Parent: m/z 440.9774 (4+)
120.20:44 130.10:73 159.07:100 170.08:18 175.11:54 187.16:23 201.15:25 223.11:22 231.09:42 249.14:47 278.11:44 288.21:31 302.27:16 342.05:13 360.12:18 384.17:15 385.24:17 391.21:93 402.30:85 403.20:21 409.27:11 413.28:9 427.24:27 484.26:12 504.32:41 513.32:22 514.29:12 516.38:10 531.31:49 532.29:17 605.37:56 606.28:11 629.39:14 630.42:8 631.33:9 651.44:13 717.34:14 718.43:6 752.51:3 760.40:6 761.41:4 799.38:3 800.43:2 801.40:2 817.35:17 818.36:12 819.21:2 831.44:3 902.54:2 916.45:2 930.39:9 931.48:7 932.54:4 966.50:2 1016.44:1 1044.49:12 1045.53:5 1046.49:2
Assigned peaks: {"F immonium": 120.20, "W immonium": 159.07, "y1": 175.11, "b2-NH3": 249.14, "y2": 288.21, "y3-H2O": 384.17, "y3-NH3": 385.24, "y3": 402.30, "y3 isotope": 403.20, "b7^2+": 409.27, "b4": 484.26, "y4-H2O": 513.32, "y4": 531.31, "y4 isotope": 532.29, "b5": 631.33, "y5": 717.34, "y5 isotope": 718.43, "b6": 760.40, "b7-H2O": 799.38, "b7 or y13^2+": 817.35, "y6": 831.44, "a8": 902.54, "b8": 930.39, "b9": 1044.49, "b9 isotope": 1045.53}
Sequence: KHAFFEGLNWENIR, 99%
Calculated mass: 1759.8794 Da | Mass error: +0.6 ppm | Source protein: Serine/threonine-protein kinase MRCK beta (CDC42BPB, Q9Y5S2) | Location: 338-351 | Species: Homo sapiens

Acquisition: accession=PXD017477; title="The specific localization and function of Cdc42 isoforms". Material from Homo sapiens was analysed. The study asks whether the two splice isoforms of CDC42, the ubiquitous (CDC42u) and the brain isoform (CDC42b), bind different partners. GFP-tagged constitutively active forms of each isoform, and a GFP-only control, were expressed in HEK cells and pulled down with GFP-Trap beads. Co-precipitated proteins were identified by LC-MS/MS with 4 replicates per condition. Sample conditions: strain: HEK; material: cell lysate; extract: GFP-Trap immunoprecipitation, on-bead trypsin/LysC digest; time: 2 days after transfection. Digestion of the proteins employed trypsin. Instrument: Orbitrap Fusion; fragmentation: HCD. Expect fragment mass errors of up to 0.5 m/z.